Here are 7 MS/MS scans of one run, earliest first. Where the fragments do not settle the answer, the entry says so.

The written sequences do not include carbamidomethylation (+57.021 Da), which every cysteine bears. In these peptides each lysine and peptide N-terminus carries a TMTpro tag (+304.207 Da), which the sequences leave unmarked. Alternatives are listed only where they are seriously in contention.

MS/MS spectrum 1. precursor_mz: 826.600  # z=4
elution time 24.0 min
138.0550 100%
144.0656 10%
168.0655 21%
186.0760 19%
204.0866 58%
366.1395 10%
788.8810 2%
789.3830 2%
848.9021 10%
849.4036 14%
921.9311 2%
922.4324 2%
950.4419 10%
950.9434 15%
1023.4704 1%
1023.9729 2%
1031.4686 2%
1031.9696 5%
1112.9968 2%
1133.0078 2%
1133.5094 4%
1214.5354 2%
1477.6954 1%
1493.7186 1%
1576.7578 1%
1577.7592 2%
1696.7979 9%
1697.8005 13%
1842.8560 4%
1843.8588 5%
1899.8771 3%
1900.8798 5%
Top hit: unassigned

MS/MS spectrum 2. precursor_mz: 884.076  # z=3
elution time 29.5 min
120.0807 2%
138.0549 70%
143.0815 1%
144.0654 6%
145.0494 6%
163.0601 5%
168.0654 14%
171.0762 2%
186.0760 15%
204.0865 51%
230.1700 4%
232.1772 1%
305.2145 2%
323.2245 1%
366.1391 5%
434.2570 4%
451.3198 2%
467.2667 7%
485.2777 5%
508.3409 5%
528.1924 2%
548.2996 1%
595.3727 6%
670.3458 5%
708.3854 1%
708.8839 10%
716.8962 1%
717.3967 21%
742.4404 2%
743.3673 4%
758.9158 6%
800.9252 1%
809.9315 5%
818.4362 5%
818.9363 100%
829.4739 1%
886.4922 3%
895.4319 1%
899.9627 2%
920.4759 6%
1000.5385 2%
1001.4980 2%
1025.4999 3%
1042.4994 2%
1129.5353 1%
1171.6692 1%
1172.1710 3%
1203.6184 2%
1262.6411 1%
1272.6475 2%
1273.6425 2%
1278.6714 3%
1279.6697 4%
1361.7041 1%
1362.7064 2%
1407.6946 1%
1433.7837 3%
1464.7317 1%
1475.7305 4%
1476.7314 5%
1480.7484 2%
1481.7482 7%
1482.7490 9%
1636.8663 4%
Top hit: EN(+1216.42)GSFSGK
Match probability: 90%
Runners-up: none in contention
Residues the ladder does not order: none
Peak annotations:
120.0807 2% immonium F
138.0549 70% oxonium HexNAc fragment
143.0815 1% none
144.0654 6% oxonium HexNAc fragment
145.0494 6% none
163.0601 5% none
168.0654 14% oxonium HexNAc-2H2O
171.0762 2% none
186.0760 15% oxonium HexNAc-H2O
204.0865 51% oxonium HexNAc
230.1700 4% none
232.1772 1% none
305.2145 2% whole tag
323.2245 1% none
366.1391 5% oxonium HexHexNAc
434.2570 4% b1
451.3198 2% y1
467.2667 7% none
485.2777 5% none
508.3409 5% y2
528.1924 2% oxonium Hex2HexNAc
548.2996 1% b2
595.3727 6% y3
670.3458 5% none
708.3854 1% none
708.8839 10% none
716.8962 1% none
717.3967 21% Y0++
742.4404 2% y4
743.3673 4% none
758.9158 6% none
800.9252 1% none
809.9315 5% none
818.4362 5% none
818.9363 100% Y1++
829.4739 1% y5
886.4922 3% y6
895.4319 1% none
899.9627 2% none
920.4759 6% Y2++
1000.5385 2% y7
1001.4980 2% Y3++
1025.4999 3% none
1042.4994 2% none
1129.5353 1% none
1171.6692 1% none
1172.1710 3% none
1203.6184 2% none
1262.6411 1% none
1272.6475 2% none
1273.6425 2% none
1278.6714 3% none
1279.6697 4% none
1361.7041 1% none
1362.7064 2% none
1407.6946 1% none
1433.7837 3% Y0
1464.7317 1% none
1475.7305 4% none
1476.7314 5% none
1480.7484 2% none
1481.7482 7% none
1482.7490 9% none
1636.8663 4% Y1

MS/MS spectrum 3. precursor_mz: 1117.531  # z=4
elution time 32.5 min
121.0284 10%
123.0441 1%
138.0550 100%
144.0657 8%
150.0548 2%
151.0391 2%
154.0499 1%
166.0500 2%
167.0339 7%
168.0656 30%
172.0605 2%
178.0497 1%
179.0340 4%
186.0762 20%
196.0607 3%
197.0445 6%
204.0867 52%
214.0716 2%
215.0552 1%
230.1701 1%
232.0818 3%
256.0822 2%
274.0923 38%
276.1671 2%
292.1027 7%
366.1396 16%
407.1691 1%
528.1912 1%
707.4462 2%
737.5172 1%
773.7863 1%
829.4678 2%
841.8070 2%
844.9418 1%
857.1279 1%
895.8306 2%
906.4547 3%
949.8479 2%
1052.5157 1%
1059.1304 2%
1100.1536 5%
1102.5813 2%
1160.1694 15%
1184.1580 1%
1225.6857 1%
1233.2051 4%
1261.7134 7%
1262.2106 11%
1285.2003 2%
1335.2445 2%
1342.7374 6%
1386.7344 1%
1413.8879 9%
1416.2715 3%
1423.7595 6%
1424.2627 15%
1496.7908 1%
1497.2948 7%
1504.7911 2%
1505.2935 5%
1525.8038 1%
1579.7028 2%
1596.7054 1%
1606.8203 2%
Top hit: KKEDALN(+2350.83)ETR
Match probability: 90%
Runners-up: none in contention
Residues the ladder does not order: K2-D4, A5-E8, T9-R10
Peak annotations:
121.0284 10% none
123.0441 1% none
138.0550 100% oxonium HexNAc fragment
144.0657 8% oxonium HexNAc fragment
150.0548 2% none
151.0391 2% none
154.0499 1% none
166.0500 2% none
167.0339 7% none
168.0656 30% oxonium HexNAc-2H2O
172.0605 2% none
178.0497 1% none
179.0340 4% none
186.0762 20% oxonium HexNAc-H2O
196.0607 3% none
197.0445 6% none
204.0867 52% oxonium HexNAc
214.0716 2% none
215.0552 1% none
230.1701 1% none
232.0818 3% none
256.0822 2% none
274.0923 38% oxonium NeuAc-H2O
276.1671 2% y2
292.1027 7% oxonium NeuAc
366.1396 16% oxonium HexHexNAc
407.1691 1% none
528.1912 1% oxonium Hex2HexNAc
707.4462 2% b4++
737.5172 1% b1
773.7863 1% Y1+++
829.4678 2% none
841.8070 2% none
844.9418 1% none
857.1279 1% none
895.8306 2% none
906.4547 3% none
949.8479 2% none
1052.5157 1% none
1059.1304 2% none
1100.1536 5% none
1102.5813 2% none
1160.1694 15% Y1++
1184.1580 1% none
1225.6857 1% none
1233.2051 4% Y1+Fuc++
1261.7134 7% Y2++
1262.2106 11% Y2++ isotope
1285.2003 2% none
1335.2445 2% none
1342.7374 6% Y3++
1386.7344 1% none
1413.8879 9% b4
1416.2715 3% none
1423.7595 6% Y4++
1424.2627 15% Y4++ isotope
1496.7908 1% none
1497.2948 7% none
1504.7911 2% Y5++
1505.2935 5% Y5++ isotope
1525.8038 1% none
1579.7028 2% none
1596.7054 1% none
1606.8203 2% none

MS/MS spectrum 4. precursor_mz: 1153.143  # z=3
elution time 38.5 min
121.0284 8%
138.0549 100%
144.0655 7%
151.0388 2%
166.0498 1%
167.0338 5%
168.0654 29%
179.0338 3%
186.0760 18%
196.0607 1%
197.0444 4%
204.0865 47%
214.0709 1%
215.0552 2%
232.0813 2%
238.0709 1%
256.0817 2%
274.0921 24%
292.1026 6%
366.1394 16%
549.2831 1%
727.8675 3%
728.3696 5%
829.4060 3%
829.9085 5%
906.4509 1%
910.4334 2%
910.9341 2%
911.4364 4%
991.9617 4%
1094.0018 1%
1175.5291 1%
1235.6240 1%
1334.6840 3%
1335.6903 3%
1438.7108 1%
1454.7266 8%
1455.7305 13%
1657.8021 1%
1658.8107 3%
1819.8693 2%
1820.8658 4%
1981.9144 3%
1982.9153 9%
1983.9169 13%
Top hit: no reliable match

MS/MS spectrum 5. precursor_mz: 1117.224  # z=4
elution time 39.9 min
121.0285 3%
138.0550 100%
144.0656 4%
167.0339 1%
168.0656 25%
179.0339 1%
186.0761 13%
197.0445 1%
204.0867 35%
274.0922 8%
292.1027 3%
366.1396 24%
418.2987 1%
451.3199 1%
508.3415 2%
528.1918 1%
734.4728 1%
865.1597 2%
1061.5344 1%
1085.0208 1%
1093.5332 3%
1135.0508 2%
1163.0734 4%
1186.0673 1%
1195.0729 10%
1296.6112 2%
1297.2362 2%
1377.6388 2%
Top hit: ISEEN(+2278.81)ETTCYM(+15.99)GK as its M+1 isotope
Match probability: 90%
Runners-up: none in contention
Residues the ladder does not order: S2-M11
Peak annotations:
121.0285 3% none
138.0550 100% oxonium HexNAc fragment
144.0656 4% oxonium HexNAc fragment
167.0339 1% none
168.0656 25% oxonium HexNAc-2H2O
179.0339 1% none
186.0761 13% oxonium HexNAc-H2O
197.0445 1% none
204.0867 35% oxonium HexNAc
274.0922 8% oxonium NeuAc-H2O
292.1027 3% oxonium NeuAc
366.1396 24% oxonium HexHexNAc
418.2987 1% b1
451.3199 1% y1
508.3415 2% y2
528.1918 1% oxonium Hex2HexNAc
734.4728 1% none
865.1597 2% none
1061.5344 1% none
1085.0208 1% none
1093.5332 3% Y0++
1135.0508 2% none
1163.0734 4% none
1186.0673 1% none
1195.0729 10% Y1++
1296.6112 2% Y2++
1297.2362 2% none
1377.6388 2% Y3++

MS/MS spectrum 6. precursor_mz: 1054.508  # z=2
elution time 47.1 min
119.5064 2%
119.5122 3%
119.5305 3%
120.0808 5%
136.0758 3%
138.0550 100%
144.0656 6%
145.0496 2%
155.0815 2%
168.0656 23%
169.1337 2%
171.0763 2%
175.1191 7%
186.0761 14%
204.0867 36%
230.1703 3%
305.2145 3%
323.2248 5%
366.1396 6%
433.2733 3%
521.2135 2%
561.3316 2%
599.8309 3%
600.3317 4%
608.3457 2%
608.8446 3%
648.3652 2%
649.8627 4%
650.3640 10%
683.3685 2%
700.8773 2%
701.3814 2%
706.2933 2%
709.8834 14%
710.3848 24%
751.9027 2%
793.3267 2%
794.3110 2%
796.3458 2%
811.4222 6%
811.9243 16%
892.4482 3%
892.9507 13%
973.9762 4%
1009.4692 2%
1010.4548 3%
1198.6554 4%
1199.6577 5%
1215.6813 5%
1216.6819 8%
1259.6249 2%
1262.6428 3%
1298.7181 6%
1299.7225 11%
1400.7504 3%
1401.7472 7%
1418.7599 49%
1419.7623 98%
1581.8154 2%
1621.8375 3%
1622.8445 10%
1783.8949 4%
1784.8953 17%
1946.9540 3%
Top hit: unassigned

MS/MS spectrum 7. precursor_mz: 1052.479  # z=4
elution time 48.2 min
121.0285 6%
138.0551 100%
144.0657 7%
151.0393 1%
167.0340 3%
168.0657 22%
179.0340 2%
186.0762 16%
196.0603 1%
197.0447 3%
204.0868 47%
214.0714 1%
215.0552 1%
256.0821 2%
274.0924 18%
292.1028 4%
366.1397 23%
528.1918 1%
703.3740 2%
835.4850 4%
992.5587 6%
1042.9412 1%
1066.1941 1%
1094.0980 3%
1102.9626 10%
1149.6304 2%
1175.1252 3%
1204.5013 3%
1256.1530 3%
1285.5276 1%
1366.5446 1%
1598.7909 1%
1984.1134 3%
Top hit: not identified

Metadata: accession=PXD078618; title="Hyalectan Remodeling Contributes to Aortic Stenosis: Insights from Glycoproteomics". Source organism: Homo sapiens. Recorded for this sample: material: aortic valve leaflet; extract: guanidine HCl extract, glycopeptide enriched (HILIC-Z); multiplexed groups: control valve, noncalcified and calcified regions of diseased valve, pooled reference. For digestion, trypsin was used. Note that the data were acquired on Orbitrap Ascend with HCD fragmentation.